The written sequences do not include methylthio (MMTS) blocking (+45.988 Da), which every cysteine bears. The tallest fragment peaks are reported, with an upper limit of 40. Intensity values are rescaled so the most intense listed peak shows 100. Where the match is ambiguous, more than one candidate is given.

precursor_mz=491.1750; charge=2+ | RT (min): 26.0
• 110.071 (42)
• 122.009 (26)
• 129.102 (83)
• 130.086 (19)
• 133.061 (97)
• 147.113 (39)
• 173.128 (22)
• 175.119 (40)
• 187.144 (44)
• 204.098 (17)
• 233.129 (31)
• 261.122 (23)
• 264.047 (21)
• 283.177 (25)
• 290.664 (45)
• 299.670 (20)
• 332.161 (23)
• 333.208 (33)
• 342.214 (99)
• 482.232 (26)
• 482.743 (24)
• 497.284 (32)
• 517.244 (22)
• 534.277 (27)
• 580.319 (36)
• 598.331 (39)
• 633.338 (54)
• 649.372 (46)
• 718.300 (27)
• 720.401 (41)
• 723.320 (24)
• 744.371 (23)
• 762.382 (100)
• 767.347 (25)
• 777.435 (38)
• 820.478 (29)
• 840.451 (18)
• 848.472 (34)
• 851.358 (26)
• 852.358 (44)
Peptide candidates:
#1 CNAVDHCK: fairly high, 90%
Mods: only the fixed ones
Molecular formula: C36H60N12O12S4
Precursor mass error: +1.8 ppm
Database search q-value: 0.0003
Taxon: Rattus norvegicus
Order not shown by the fragments: C1-N2, A3-C7
Ions assigned:
- immonium H, 110.071
- a1, 122.009
- y1-H2O, 129.102
- y1-NH3, 130.086
- y1, 147.113
- b2, 264.047
- y6, 718.300

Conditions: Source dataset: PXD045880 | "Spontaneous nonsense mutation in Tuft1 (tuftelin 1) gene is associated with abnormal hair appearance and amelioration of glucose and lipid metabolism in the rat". Derived from Rattus norvegicus. Liver powder solubilised in 1% SDS, reduced with TCEP, alkylated with MMTS, SP4 cleanup, Lys-C/trypsin digestion, C18 desalting; 50 cm C18 nanoLC, 120 min gradient, Orbitrap Exploris 480 DDA with FAIMS (-40/-60 V). Experimental condition: strain: BXH6 recombinant inbred; material: liver; genotype: wild type. The sample was digested using trypsin. Acquisition: HCD on Orbitrap Exploris 480.